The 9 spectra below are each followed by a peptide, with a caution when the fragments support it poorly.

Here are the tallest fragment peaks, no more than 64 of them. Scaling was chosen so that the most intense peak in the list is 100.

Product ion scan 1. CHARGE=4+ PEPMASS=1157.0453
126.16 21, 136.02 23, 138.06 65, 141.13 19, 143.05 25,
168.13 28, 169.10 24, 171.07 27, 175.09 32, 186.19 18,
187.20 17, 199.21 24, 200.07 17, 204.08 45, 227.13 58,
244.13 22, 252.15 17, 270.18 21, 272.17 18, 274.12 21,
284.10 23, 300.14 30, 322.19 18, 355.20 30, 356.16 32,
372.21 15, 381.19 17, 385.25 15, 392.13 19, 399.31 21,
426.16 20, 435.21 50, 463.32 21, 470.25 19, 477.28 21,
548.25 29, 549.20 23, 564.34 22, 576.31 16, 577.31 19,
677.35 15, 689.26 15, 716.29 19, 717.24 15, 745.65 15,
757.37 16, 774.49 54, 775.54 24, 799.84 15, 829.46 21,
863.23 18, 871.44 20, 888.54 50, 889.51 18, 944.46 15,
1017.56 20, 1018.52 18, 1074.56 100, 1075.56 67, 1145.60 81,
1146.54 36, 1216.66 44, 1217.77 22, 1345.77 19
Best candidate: none found
Neutral mass: 4624.152 Da

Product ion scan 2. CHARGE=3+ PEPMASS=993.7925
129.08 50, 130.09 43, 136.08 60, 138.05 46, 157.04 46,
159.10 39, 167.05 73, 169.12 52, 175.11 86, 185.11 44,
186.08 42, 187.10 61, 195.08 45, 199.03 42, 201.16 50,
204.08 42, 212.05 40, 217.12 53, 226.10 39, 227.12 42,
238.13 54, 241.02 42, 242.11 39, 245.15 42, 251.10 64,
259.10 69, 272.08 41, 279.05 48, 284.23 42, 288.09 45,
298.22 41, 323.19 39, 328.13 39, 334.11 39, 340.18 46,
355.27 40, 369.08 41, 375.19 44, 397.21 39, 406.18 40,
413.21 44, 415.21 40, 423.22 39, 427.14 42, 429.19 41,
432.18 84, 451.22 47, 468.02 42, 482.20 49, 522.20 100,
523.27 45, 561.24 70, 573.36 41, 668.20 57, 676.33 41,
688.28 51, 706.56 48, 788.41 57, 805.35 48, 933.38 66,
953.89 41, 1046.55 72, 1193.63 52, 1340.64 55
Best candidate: no peptide assigned
Neutral mass: 2978.356 Da

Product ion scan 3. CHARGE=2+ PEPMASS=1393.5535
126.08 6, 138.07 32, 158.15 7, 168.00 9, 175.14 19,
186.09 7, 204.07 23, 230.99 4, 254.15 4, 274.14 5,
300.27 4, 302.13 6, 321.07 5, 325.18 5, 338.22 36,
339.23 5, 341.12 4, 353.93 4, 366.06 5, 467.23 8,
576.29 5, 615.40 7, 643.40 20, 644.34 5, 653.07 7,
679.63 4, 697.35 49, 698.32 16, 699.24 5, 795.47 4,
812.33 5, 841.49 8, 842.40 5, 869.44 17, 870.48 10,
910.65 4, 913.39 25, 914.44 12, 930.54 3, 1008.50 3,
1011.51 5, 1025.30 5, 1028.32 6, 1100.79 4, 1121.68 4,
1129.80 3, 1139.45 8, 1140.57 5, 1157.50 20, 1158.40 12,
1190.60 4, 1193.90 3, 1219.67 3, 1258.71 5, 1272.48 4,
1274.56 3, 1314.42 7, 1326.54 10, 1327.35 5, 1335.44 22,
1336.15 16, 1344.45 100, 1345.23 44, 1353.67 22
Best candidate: no reliable match
Neutral mass: 2785.092 Da

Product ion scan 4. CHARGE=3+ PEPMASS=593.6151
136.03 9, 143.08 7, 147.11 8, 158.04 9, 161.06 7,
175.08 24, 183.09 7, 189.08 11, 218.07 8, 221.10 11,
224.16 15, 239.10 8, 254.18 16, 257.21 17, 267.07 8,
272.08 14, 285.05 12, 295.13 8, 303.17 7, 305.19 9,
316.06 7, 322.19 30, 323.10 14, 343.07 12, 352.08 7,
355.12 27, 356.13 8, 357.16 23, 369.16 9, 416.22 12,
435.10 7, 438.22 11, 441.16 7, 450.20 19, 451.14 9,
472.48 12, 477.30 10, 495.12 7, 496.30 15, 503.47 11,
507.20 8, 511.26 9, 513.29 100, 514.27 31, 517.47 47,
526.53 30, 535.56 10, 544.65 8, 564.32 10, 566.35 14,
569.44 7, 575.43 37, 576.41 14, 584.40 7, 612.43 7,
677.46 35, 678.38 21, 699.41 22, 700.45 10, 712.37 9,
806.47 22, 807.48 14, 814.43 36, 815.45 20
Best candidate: TST[+79.9663]APSSPGVDSVPLQR
Conf.: 45%
Runners-up: TSTAPSS[+79.9663]PGVDSVPLQR (confidence 20%); TS[+79.9663]TAPSSPGVDSVPLQR (confidence 15%); T[+79.9663]STAPSSPGVDSVPLQR (confidence 10%)
Too few site-determining ions to place the modification firmly.
From protein: Catenin delta-2 (Ctnnd2, O35927) | Neutral mass: 1777.823 Da
Peak identities, assuming the first: {"y1-NH3": 158.04, "a2": 161.06, "y1": 175.08, "b2": 189.08, "b3-H3PO4": 272.08, "y2": 303.17, "b4-H3PO4": 343.07, "b3-H2O": 352.08, "y3": 416.22, "b4": 441.16, "y4-NH3": 496.30, "y4": 513.29, "y4 iso1": 514.27, "b12-H3PO4^2": 535.56, "b12-H2O^2": 575.43, "b12^2": 584.40, "y5": 612.43, "y6": 699.41, "y6 iso1": 700.45, "b7": 712.37, "y7": 814.43, "y7 iso1": 815.45}

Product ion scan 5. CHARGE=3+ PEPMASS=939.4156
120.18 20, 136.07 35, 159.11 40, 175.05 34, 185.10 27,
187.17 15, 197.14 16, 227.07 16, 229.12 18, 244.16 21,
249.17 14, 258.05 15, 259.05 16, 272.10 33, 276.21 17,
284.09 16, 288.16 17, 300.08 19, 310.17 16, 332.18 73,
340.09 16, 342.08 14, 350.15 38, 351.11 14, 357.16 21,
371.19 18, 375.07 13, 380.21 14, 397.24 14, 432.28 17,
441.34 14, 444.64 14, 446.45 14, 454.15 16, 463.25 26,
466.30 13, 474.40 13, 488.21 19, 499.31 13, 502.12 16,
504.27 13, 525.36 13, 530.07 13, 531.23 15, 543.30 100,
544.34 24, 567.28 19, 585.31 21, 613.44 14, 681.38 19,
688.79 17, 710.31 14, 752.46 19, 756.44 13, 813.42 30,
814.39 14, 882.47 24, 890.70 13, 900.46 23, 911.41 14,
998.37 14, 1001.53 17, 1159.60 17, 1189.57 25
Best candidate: DSFLYSTWLDDSVSTTSGGSS[+79.9663]PGLTR
Conf.: 95%
PTMs: phosphorylation on S21 | Intensity explained: 50% | From protein: Rap1 GTPase-activating protein 1 (Rap1gap, A2ALS5) | Neutral mass: 2815.225 Da
Peak identities: {"imm. F": 120.18, "imm. Y": 136.07, "imm. W": 159.11, "y1 or a2": 175.05, "b2-H2O": 185.10, "y2-NH3": 259.05, "y5^2": 272.10, "y2": 276.21, "b3-H2O": 332.18, "b3": 350.15, "y3-H2O": 371.19, "y4": 446.45, "b4": 463.25, "y5-H2O": 525.36, "y5": 543.30, "y5 iso1": 544.34, "y6": 710.31, "y8-H3PO4 or b13-H2O^2": 756.44, "y9-H3PO4": 813.42, "y9": 911.41, "y10": 998.37, "y11-H3PO4 or b19-H2O^2": 1001.53, "y13-H3PO4": 1189.57}

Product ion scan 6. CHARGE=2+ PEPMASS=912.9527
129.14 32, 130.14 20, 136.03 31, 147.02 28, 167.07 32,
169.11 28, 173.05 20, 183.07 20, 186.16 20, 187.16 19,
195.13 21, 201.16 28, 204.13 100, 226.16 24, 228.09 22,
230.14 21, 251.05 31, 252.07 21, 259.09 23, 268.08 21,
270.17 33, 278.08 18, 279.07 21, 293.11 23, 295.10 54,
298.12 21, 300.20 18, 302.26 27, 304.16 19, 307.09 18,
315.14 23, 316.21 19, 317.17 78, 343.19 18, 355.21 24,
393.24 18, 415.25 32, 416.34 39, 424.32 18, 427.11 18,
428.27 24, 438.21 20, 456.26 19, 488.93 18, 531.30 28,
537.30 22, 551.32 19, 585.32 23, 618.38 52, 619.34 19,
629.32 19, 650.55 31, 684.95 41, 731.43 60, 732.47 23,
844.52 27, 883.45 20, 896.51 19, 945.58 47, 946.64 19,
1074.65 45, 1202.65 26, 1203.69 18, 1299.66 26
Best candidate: LSSAS[+79.9663]PQETIISDVLGK
Conf.: 90%
Runners-up: LSS[+79.9663]ASPQETIISDVLGK (confidence 5%)
Too few site-determining ions to place the modification firmly.
PTMs: phosphorylation on S5 | Intensity explained: 52% | From protein: Centriolar coiled-coil protein of 110 kDa (Ccp110, Q7TSH4) | Neutral mass: 1823.891 Da
Peak identities, assuming the first: {"y1-H2O": 129.14, "y1": 147.02, "a2": 173.05, "b2-H2O": 183.07, "y2-H2O": 186.16, "b2": 201.16, "y2": 204.13, "b3-H2O": 270.17, "y3-NH3": 300.20, "y3": 317.17, "y4": 416.34, "b5-H3PO4": 428.27, "y5": 531.30, "y6": 618.38, "y6 iso1": 619.34, "y12^2": 650.55, "y13-H3PO4^2": 684.95, "y7": 731.43, "y7 iso1": 732.47, "y8": 844.52, "b9-H3PO4": 883.45, "y9": 945.58, "y9 iso1": 946.64, "y10": 1074.65, "y11": 1202.65, "y11 iso1": 1203.69, "y12": 1299.66}

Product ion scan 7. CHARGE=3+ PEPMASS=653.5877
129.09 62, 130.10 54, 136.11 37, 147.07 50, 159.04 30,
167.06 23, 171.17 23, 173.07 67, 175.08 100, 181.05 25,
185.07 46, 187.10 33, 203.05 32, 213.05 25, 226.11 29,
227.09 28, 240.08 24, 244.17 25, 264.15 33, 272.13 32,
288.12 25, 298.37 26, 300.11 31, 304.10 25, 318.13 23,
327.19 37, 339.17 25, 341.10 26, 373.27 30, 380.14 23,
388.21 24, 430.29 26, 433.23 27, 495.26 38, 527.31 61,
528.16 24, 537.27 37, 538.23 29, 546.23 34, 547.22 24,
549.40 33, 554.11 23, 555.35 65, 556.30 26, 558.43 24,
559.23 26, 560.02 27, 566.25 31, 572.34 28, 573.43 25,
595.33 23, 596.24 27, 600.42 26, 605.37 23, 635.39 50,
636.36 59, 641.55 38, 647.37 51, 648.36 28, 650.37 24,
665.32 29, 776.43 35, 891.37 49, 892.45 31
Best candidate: DSDDSAAT[+79.9663]PQDETIEER
Conf.: 95%
PTMs: phosphorylation on T8 | Intensity explained: 26% | From protein: Triple functional domain protein (Trio, Q0KL02) | Neutral mass: 1957.741 Da
Peak identities: {"y1": 175.08, "b2-H2O": 185.07, "b2": 203.05, "y2": 304.10, "b3": 318.13, "b8-H3PO4^2": 373.27, "y3": 433.23, "y4": 546.23, "y9^2": 559.23, "y10-H3PO4^2": 600.42, "y5": 647.37, "y5 iso1": 648.36, "y6": 776.43, "y7": 891.37, "y7 iso1": 892.45}

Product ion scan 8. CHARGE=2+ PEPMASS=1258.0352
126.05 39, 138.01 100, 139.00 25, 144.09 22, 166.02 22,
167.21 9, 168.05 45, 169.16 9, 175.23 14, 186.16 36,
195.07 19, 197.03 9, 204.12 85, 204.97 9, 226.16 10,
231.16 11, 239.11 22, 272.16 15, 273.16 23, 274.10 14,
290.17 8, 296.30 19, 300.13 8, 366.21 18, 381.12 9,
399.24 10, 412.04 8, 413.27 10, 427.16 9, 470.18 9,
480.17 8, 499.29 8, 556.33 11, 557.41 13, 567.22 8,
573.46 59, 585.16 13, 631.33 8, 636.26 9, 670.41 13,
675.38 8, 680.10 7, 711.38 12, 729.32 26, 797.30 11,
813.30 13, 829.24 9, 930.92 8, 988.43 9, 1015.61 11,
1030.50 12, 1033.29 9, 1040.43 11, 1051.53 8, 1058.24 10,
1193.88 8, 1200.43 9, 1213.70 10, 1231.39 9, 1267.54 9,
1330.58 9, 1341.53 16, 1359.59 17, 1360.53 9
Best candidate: unidentified
Neutral mass: 2514.056 Da

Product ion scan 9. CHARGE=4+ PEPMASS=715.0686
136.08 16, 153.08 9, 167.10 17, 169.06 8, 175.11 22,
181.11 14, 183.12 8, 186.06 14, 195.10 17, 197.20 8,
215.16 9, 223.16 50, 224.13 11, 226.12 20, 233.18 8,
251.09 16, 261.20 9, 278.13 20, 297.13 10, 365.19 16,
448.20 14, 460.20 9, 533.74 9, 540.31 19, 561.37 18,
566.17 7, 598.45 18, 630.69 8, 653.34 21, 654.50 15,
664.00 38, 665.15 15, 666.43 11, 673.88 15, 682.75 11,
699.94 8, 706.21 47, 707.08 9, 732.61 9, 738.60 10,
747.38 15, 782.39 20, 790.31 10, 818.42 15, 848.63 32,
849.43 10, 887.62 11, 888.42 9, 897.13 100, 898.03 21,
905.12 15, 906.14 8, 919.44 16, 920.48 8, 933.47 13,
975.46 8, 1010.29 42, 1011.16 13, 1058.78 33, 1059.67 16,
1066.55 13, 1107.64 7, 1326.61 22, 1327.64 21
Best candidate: SYNVT[+79.9663]PPPIEESHPYFHEIYSDR
Conf.: 98%
PTMs: phosphorylation on T5 | Intensity explained: 46% | From protein: Bisphosphoglycerate mutase (Bpgm, P15327) | Neutral mass: 2856.245 Da
Peak identities: {"imm. Y": 136.08, "y1": 175.11, "a2": 223.16, "b2-H2O": 233.18, "b2": 251.09, "b3": 365.19, "y7^2": 460.20, "y8^2": 533.74, "y4": 540.31, "y5": 653.34, "y10^2": 664.00, "y16^3": 673.88, "y17^3": 706.21, "y18^3": 738.60, "y6": 782.39, "b15-H2O^2": 887.62, "y14^2": 905.12, "y7": 919.44, "y7 iso1": 920.48, "y16^2": 1010.29, "y17^2": 1058.78, "y8": 1066.55, "y10": 1326.61, "y10 iso1": 1327.64}

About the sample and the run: This sample is of Mus musculus origin. These spectra were measured on Orbitrap Fusion Lumos. The fragment scans are low resolution (about ±0.5 m/z).